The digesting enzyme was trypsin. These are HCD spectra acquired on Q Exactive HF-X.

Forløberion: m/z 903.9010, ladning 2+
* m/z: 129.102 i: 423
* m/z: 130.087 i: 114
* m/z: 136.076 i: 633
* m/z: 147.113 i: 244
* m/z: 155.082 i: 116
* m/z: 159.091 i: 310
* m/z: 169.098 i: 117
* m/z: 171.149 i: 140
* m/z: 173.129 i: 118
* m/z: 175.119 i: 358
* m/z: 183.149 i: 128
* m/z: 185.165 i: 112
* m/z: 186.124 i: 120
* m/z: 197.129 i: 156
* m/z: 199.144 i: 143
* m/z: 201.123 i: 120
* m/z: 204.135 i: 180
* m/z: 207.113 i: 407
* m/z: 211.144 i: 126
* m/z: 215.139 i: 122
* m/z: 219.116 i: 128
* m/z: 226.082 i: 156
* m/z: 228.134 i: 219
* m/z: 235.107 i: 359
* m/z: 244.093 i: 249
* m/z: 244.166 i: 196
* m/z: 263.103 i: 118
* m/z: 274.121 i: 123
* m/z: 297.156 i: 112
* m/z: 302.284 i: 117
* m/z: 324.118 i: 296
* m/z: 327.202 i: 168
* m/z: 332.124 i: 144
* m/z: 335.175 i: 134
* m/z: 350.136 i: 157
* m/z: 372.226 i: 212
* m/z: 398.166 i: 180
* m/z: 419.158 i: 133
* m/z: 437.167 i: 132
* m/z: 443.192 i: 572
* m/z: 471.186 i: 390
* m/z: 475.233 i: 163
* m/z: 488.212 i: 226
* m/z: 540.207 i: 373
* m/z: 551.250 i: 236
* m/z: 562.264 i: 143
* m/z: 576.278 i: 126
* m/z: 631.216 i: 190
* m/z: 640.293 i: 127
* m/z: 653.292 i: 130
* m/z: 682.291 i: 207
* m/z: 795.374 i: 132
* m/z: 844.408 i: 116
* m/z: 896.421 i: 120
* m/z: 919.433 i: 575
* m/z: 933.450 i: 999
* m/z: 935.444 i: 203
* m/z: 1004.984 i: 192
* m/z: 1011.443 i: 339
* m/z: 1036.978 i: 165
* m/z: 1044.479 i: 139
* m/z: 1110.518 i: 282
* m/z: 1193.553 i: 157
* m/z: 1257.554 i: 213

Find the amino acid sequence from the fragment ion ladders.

Precursor m/z = 903.9010, charge = 2+, neutral mass = 1805.787 Da.

From the C-terminus, the y series, with water plus one proton (19.018) as its origin:
y1 147.113: +128.095 = K
y2 204.135: +57.022 = G
y3 335.175: +131.040 = M
y5 551.250: +216.075 = a gap (could be D + T, or E + S, in either order)
y6 682.291: +131.041 = M
y7 795.374: +113.083 = L/I
y8 896.421: +101.047 = T
y9 1011.443: +115.022 = D
y10 1110.518: +99.075 = V
y11 1257.554: +147.036 = M(+15.99)
Mass difference, last y ion to MH+: 549.24 = an unassigned stretch

b ladder as read from the N-terminus, with a proton (1.007) as the base:
b2 235.107: +234.100 = a gap (could be A + Y, or F + S, or H + P, in either order)
b3 350.136: +115.029 = D
b4 437.167: +87.031 = S

Given the precursor mass, the b ion at 437.167 and the y ion at 1257.554 break bonds that are 113.08 apart: L/I

Combined: (234.100 Da)DSLM[+15.9949]VDTLM(216.075 Da)MGK. These steps give only the mass of each gap. Mass does not tell L from I, so L stands for either.

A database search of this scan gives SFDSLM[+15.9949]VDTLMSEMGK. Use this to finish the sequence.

SF weighs 234.100, for the gap of 234.100.
SE weighs 216.075, for the gap of 216.075.
Peptide mass: 1805.789 Da (calculated).

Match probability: 99%
Peak labels:
  147.113 y1+
  204.135 y2+
  335.175 y3+
  551.250 y5+
  682.291 y6+
  795.374 y7+
  896.421 y8+
  1011.443 y9+
  1110.518 y10+
  1257.554 y11+
  235.107 b2+
  350.136 b3+
  437.167 b4+
  129.102 y1-H2O+
  130.087 y1-NH3+
  186.124 y2-H2O+
  1193.553 y11-CH4SO+
  332.124 b3-H2O+
  419.158 b4-H2O+
  207.113 a2+